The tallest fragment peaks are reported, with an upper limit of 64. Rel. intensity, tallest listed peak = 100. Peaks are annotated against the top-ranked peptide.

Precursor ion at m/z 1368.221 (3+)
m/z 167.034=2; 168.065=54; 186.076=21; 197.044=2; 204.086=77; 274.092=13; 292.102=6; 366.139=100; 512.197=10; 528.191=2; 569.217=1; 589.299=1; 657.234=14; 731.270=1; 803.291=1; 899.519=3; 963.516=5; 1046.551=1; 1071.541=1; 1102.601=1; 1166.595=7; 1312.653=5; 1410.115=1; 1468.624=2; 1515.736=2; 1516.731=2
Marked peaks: -
Possible identities: unidentified
Measured neutral mass: 4101.641 Da

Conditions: Digestion of the proteins employed trypsin. Fragmentation by HCD.